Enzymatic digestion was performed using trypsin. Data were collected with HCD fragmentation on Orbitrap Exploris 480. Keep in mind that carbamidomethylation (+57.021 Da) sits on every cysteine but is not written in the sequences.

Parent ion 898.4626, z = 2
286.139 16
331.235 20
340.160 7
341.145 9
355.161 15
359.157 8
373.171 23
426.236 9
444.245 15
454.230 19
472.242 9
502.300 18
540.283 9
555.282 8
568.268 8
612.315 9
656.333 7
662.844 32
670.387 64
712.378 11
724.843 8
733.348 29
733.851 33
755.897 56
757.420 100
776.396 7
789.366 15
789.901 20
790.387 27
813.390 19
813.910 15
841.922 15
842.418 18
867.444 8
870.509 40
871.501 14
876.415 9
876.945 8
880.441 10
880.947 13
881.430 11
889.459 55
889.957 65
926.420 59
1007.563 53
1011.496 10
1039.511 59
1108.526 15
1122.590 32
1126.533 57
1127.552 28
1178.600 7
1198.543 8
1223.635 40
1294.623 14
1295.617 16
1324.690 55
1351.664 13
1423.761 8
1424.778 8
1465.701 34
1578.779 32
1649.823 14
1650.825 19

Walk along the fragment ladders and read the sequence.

The 2+ precursor ion, m/z 898.4626, has neutral mass 1794.911 Da.

With water plus a proton (19.018) as the starting point, the y ladder from the C-terminus reads:
y ion 331.235: +312.217 = a mass that would fit R + R
y ion 502.300: +171.065 = possibly G + N
y ion 670.387: +168.087 = possibly A + P
y ion 757.420: +87.033 = S
y ion 870.509: +113.089 = L/I
y ion 1007.563: +137.054 = H
y ion 1122.590: +115.027 = D
y ion 1223.635: +101.045 = T
y ion 1324.690: +101.055 = T
y ion 1423.761: +99.071 = V
The last y ion falls 372.16 short of MH+, which corresponds to a mass that would fit W + W

b-ion ladder, read starting at the N-terminus, from a single proton (1.007):
b ion 286.139: +285.132 = possibly E + R, or V + W
b ion 373.171: +87.032 = S
b ion 472.242: +99.071 = V
b ion 789.366: +317.124 = possibly M + W
b ion 926.420: +137.054 = H
b ion 1039.511: +113.091 = L/I
b ion 1126.533: +87.022 = S
b ion 1294.623: +168.090 = possibly A + P
b ion 1351.664: +57.041 = G
b ion 1465.701: +114.037 = N
b ion 1578.779: +113.078 = L/I
b ion 1649.823: +71.044 = A
Delta (MH+ - H2O - last b): 128.08 = K

Combined: [gap 285.132]SVTTDHLS[gap 168.090]GNLAK. These steps give only the mass of each gap. Leu and Ile weigh the same, so both are written L.

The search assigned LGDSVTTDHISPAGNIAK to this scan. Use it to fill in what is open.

- LGD: calculated 285.132, observed 285.132
- PA: calculated 168.090, observed 168.090
Whole peptide: calculated 1794.911 Da, measured 1794.911.

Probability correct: 99%
Ion assignments:
m/z 331.24: y3
m/z 502.30: y5
m/z 670.39: y7
m/z 757.42: y8
m/z 870.51: y9
m/z 1007.56: y10
m/z 1122.59: y11
m/z 1223.64: y12
m/z 612.32: y12++
m/z 1324.69: y13
m/z 662.84: y13++
m/z 1423.76: y14
m/z 712.38: y14++
m/z 755.90: y15++
m/z 841.92: y17++
m/z 286.14: b3
m/z 373.17: b4
m/z 472.24: b5
m/z 789.37: b8
m/z 926.42: b9
m/z 1039.51: b10
m/z 1126.53: b11
m/z 1294.62: b13
m/z 1351.66: b14
m/z 1465.70: b15
m/z 733.35: b15++
m/z 1578.78: b16
m/z 789.90: b16++
m/z 1649.82: b17
m/z 355.16: b4-H2O
m/z 454.23: b5-H2O
m/z 555.28: b6-H2O
m/z 656.33: b7-H2O
m/z 1108.53: b11-H2O
m/z 724.84: b15-NH3++
m/z 444.25: a5
m/z 889.46: precursor-H2O++
m/z 889.96: precursor-NH3++
m/z 340.16: internal-PAGN
m/z 359.16: internal-GDSV
m/z 733.85: b15++ M+1
m/z 842.42: y17++ M+1
m/z 1295.62: b13 M+1
m/z 1650.83: b17 M+1